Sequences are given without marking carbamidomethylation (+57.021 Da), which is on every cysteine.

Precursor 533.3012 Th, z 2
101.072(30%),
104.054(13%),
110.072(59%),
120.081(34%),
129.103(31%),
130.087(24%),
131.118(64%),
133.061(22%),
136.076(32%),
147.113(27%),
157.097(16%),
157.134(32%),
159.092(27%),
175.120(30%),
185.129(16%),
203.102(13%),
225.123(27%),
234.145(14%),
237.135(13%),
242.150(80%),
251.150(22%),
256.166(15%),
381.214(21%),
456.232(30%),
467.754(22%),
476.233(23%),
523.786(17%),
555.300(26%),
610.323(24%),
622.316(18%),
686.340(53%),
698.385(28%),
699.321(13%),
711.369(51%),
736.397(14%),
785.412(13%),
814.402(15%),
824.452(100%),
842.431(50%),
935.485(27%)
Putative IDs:
#1 LQLTTQFSK | very high
Modifications: none; Formula: C48H80N12O15; Calculated monoisotopic mass: 1064.5866 Da; Intensity explained: 43%; Backbone bonds with an ion: 6 of 8; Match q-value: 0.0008; Residues whose order the peaks leave open: L1-Q2, T5-Q6
Identified fragments:
imm Q 101.072
imm F 120.081
y1-H2O 129.103
y1-NH3 130.087
y1 147.113
b2-NH3 225.123
y2 234.145
b2 242.150
y3 381.214
y8-H2O 2+ 467.754
y5 610.323
y6 711.369
y7 824.452
y8-NH3 935.485

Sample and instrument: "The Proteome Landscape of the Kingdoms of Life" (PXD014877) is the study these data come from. The sample: organism: Gallus gallus; fraction: high-pH fraction 7. The peptides come from proteins digested with trypsin. How were the spectra acquired? On Q Exactive, using HCD.